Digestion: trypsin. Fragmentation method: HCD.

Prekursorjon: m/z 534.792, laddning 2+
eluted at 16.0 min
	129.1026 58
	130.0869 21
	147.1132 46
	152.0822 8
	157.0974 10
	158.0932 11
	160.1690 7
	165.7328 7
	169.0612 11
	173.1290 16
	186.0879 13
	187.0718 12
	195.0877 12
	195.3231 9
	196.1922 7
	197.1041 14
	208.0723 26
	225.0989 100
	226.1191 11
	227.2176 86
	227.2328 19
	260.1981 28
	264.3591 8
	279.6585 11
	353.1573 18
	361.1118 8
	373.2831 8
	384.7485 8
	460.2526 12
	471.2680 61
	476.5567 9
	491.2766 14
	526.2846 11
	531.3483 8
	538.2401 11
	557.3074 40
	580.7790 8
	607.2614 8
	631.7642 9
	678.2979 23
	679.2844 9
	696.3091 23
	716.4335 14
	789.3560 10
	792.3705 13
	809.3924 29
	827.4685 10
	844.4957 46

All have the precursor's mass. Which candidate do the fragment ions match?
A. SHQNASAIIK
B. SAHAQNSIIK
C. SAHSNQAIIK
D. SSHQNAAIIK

SHQNASAIIK, candidate A.

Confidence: high
Matched peaks: 129.1026 [y1-H2O], 130.0869 [y1-NH3], 147.1132 [y1], 158.0932 [NA-CO internal], 186.0879 [NA internal], 197.1041 [a2], 225.0989 [b2], 260.1981 [y2], 353.1573 [b3], 373.2831 [y3], 491.2766 [y9++], 526.2846 [prec-NH3++], 531.3483 [y5], 538.2401 [b5], 607.2614 [b6-H2O], 678.2979 [b7-H2O], 679.2844 [b7-NH3], 696.3091 [b7], 716.4335 [y7], 792.3705 [b8-NH3], 809.3924 [b8], 827.4685 [y8-NH3], 844.4957 [y8]